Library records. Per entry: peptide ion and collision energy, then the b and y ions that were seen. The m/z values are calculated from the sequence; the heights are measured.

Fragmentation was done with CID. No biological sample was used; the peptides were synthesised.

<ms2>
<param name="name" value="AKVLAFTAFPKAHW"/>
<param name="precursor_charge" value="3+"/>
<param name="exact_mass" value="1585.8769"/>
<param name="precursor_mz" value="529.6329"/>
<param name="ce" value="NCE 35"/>
<mz>200.139 205.097 299.208 319.674 342.156 393.208 412.292 479.251 483.329 523.805 552.785 588.303 638.341 644.846 691.901 694.380 785.409 802.482 856.446 949.551 957.494</mz>
<intensity>7 2 4 3 1 4 2 2 3 3 7 14 11 36 18 100 4 5 2 1 1</intensity>
<annotation>"b2" "y1" "b3" "y5^2" "y2" "y6^2" "b4" "y8^2" "b5" "b10^2" "y9^2" "y10^2" "y5" "y11^2" "b13^2" "y12^2" "y6" "b8" "y7" "b9" "y8"</annotation>
</ms2>

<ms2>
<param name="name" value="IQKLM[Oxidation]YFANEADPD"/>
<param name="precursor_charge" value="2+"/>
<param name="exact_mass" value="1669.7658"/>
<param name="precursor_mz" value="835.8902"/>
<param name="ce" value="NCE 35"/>
<mz>242.150 346.124 370.245 417.162 470.752 483.329 546.204 627.813 630.364 660.247 663.332 720.845 731.284 769.371 779.348 793.428 878.353 940.496 1011.533 1041.416 1125.576 1188.451 1254.619 1301.535 1325.656 1429.630 1440.683</mz>
<intensity>1 8 2 1 3 6 3 2 14 9 2 32 12 6 5 21 11 22 18 14 8 6 9 5 18 8 100</intensity>
<annotation>"b2" "y3" "b3" "y4" "b7^2" "b4" "y5" "b10^2" "b5" "y6" "b11^2" "b12^2" "y7" "b13^2" "y13^2" "b6" "y8" "b7" "b8" "y9" "b9" "y10" "b10" "y11" "b11" "y12" "b12"</annotation>
</ms2>

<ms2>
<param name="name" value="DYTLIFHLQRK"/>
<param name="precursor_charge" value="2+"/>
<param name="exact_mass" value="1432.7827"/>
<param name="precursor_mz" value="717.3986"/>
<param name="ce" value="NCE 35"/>
<mz>279.098 303.214 341.211 380.145 414.746 431.272 471.288 493.229 527.830 544.357 578.353 606.313 644.346 659.885 681.415 753.382 828.484 890.441 941.568 1003.525 1054.652 1131.583 1155.700 1287.684</mz>
<intensity>4 9 1 23 3 13 7 19 20 27 35 12 47 80 61 5 100 14 40 15 11 12 5 3</intensity>
<annotation>"b2" "y2" "y5^2" "b3" "y6^2" "y3" "y7^2" "b4" "y8^2" "y4" "y9^2" "b5" "b10^2" "y10^2" "y5" "b6" "y6" "b7" "y7" "b8" "y8" "b9" "y9" "b10"</annotation>
</ms2>

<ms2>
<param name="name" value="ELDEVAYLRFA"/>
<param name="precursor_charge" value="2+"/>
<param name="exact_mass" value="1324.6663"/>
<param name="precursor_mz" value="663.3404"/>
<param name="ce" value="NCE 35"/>
<mz>237.123 243.134 358.161 393.224 484.764 487.203 506.309 542.277 545.282 586.272 598.819 618.817 669.372 740.409 820.372 839.477 933.456 968.520 1083.547 1089.557</mz>
<intensity>21 3 6 51 2 9 50 3 34 27 6 30 55 100 21 22 28 7 13 69</intensity>
<annotation>"y2" "b2" "b3" "y3" "y8^2" "b4" "y4" "y9^2" "b9^2" "b5" "y10^2" "b10^2" "y5" "y6" "b7" "y7" "b8" "y8" "y9" "b9"</annotation>
</ms2>

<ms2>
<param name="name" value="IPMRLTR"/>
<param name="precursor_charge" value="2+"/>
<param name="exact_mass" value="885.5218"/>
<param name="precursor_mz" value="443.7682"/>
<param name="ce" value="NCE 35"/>
<mz>175.119 211.144 273.180 276.167 338.700 342.185 356.712 387.226 389.251 498.286 545.352 611.370 676.392 712.417 773.445</mz>
<intensity>29 4 7 7 9 2 5 100 20 8 6 4 6 30 7</intensity>
<annotation>"y1" "b2" "y4^2" "y2" "y5^2" "b3" "b6^2" "y6^2" "y3" "b4" "y4" "b5" "y5" "b6" "y6"</annotation>
</ms2>

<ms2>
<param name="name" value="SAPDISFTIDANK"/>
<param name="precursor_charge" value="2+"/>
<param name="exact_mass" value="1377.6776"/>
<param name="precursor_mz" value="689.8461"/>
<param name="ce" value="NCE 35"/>
<mz>447.220 484.240 560.304 571.272 610.812 661.352 808.420 895.452 1008.536 1220.616</mz>
<intensity>4 3 2 2 100 4 4 10 1 2</intensity>
<annotation>"y4" "b5" "y5" "b6" "y11^2" "y6" "y7" "y8" "y9" "y11"</annotation>
</ms2>

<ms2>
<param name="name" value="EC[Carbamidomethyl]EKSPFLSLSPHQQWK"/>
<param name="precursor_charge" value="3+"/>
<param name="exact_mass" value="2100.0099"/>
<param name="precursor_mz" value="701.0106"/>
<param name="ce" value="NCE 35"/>
<mz>231.129 290.081 333.192 363.688 412.214 419.123 439.689 455.730 461.251 496.231 512.272 539.747 547.218 555.788 589.309 596.289 612.330 634.250 639.805 685.864 688.332 726.368 731.303 734.391 756.861 777.907 820.891 823.421 841.954 878.371 884.920 906.476 910.453 977.959 986.491 991.455 1023.537 1078.487 1110.569 1191.571 1223.653 1278.604</mz>
<intensity>1 2 5 20 31 2 2 19 6 4 11 6 5 26 12 8 6 6 10 26 10 12 1 21 6 29 8 100 22 8 14 19 55 12 4 5 9 6 16 5 2 6</intensity>
<annotation>"y3^2" "b2" "y2" "y5^2" "y6^2" "b3" "b7^2" "y7^2" "y3" "b8^2" "y8^2" "b9^2" "b4" "y9^2" "y4" "b10^2" "y10^2" "b5" "b11^2" "y11^2" "b12^2" "y5" "b6" "y12^2" "b13^2" "y13^2" "b14^2" "y6" "y14^2" "b7" "b15^2" "y15^2" "y7" "b16^2" "y16^2" "b8" "y8" "b9" "y9" "b10" "y10" "b11"</annotation>
</ms2>

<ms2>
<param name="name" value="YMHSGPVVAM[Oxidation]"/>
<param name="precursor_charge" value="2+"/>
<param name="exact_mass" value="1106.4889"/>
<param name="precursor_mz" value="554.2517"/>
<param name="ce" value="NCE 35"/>
<mz>166.053 237.090 336.159 337.142 432.170 436.210 471.729 519.202 532.280 576.224 589.301 676.333 772.345 813.392 871.413 942.450</mz>
<intensity>18 57 24 3 5 3 11 4 7 3 3 5 45 5 100 64</intensity>
<annotation>"y1" "y2" "y3" "b6^2" "b3" "b8^2" "b9^2" "b4" "y5" "b5" "y6" "y7" "b7" "y8" "b8" "b9"</annotation>
</ms2>

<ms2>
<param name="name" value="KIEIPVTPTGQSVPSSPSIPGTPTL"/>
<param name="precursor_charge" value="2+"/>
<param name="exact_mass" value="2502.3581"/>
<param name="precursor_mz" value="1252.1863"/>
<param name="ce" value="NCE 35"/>
<mz>431.250 484.313 585.324 680.434 698.408 781.482 882.493 960.028 969.525 979.582 1008.554 1036.604 1037.065 1056.557 1087.589 1136.115 1153.610 1164.662 1186.639 1339.710 1350.763 1447.816 1524.790 1534.848 1621.880 1722.891 1805.964 1823.938 1919.048 1923.007</mz>
<intensity>1 6 66 7 4 14 13 3 3 2 2 3 2 2 13 9 93 8 27 3 100 1 2 4 21 16 4 8 89 1</intensity>
<annotation>"y4" "b4" "y6" "b6" "y7" "b7" "y9" "b19^2" "y10" "b9" "b20^2" "b10" "b21^2" "y11" "b22^2" "b23^2" "y12" "b11" "b24^2" "y14" "b13" "b14" "y16" "b15" "b16" "y18" "b18" "y19" "b19" "y20"</annotation>
</ms2>

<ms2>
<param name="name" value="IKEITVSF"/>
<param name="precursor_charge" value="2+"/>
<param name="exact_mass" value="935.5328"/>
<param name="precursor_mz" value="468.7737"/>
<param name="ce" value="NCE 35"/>
<mz>166.086 242.186 253.118 352.187 371.229 386.234 453.234 484.313 566.318 585.361 684.429 695.361 771.461 823.456</mz>
<intensity>35 12 100 10 8 7 52 57 3 17 79 16 48 6</intensity>
<annotation>"y1" "b2" "y2" "y3" "b3" "b7^2" "y4" "b4" "y5" "b5" "b6" "y6" "b7" "y7"</annotation>
</ms2>

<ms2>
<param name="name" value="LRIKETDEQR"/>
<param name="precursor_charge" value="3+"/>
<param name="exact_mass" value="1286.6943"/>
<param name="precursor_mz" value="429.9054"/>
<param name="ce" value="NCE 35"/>
<mz>152.092 175.119 216.614 256.189 270.192 303.178 320.711 324.651 371.235 383.277 389.172 432.220 453.220 493.269 509.762 511.371 547.247 557.299 587.812 640.414 648.295 741.462 777.337</mz>
<intensity>5 13 37 8 29 100 42 8 32 16 5 5 3 21 13 47 55 5 13 13 45 3 11</intensity>
<annotation>"y2^2" "y1" "y3^2" "b4^2" "b2" "y2" "b5^2" "y5^2" "b6^2" "b3" "y6^2" "y3" "y7^2" "b8^2" "y8^2" "b4" "y4" "b9^2" "y9^2" "b5" "y5" "b6" "y6"</annotation>
</ms2>

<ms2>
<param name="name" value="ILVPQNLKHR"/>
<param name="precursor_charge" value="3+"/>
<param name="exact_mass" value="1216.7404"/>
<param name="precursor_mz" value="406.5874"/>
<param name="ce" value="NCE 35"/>
<mz>175.119 227.175 312.178 326.244 334.204 398.233 440.273 446.759 496.293 522.322 551.355 552.835 553.357 667.400</mz>
<intensity>3 27 2 9 1 7 3 70 100 60 1 19 13 1</intensity>
<annotation>"y1" "b2" "y2" "b3" "y5^2" "y6^2" "y3" "y7^2" "y8^2" "b9^2" "b5" "y9^2" "y4" "y5"</annotation>
</ms2>